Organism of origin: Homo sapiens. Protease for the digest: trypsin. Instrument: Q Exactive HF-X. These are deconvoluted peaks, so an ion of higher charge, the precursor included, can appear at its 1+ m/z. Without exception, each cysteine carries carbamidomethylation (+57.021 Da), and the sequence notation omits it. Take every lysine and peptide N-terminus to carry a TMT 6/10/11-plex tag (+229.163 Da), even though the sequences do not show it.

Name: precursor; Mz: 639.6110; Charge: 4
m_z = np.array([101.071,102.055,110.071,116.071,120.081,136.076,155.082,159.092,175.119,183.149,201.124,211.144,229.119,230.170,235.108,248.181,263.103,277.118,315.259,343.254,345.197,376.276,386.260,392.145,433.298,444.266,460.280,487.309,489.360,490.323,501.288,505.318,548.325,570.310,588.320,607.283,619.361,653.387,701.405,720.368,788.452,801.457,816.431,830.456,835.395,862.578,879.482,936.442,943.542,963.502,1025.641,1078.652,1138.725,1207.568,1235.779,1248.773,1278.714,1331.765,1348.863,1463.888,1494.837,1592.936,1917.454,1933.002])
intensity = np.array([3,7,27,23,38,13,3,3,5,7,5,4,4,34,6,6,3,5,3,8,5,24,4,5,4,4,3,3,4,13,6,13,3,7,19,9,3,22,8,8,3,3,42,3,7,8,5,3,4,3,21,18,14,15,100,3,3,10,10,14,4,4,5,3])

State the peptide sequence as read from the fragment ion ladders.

The precursor ion (m/z 639.6110, charge 4+) has a neutral mass of 2554.415 Da.

y series, reading in from the C-terminus, initial value water plus a proton (19.018):
y1 376.276: +357.258 = K(+229.16)
y2 505.318: +129.042 = E
y3 862.578: +357.260 = K(+229.16)
y4 1025.641: +163.063 = Y
y5 1138.725: +113.084 = L/I
y6 1235.779: +97.054 = P
y7 1348.863: +113.084 = L/I
y8 1463.888: +115.025 = D
y9 1592.936: +129.048 = E
MH+ exceeds the last y ion by 962.49, corresponding to residues not identified by this step

We read the b series from the N-terminus, starting from a proton (1.007):
b1 345.197: +344.190 = D with the terminal +229.16
b2 444.266: +99.069 = V
b3 501.288: +57.022 = G
b4 588.320: +87.032 = S
b5 701.405: +113.085 = L/I
b6 816.431: +115.026 = D
b7 963.502: +147.071 = F
b9 1207.568: +244.066 = a gap that fits D + E (order open)

The spectrum is assigned to DVGSLDFEDLPLYKEK, calculated mass 2554.414 Da. The ladders do not distinguish L from I.

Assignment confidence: 0.99
Peak assignments: imm(E) at 102.055, imm(F) at 120.081, imm(Y) at 136.076, internal-LP-CO at 183.149, internal-SL at 201.124, internal-LP at 211.144, internal-LD at 229.119, tag ion at 230.170, internal-DF-CO at 235.108, internal-DF at 263.103, internal-FE at 277.118, b1+ at 345.197, y1+ at 376.276, internal-DFE at 392.145, b2+ at 444.266, y2-H2O+ at 487.309, b3+ at 501.288, y2+ at 505.318, b4-H2O+ at 570.310, b4+ at 588.320, b5+ at 701.405, y9-NH3++ at 788.452, b6+ at 816.431, y3+ at 862.578, b7+ at 963.502, y4+ at 1025.641, y5+ at 1138.725, b9+ at 1207.568, y6+ at 1235.779, y7+ at 1348.863, y8+ at 1463.888, y9+ at 1592.936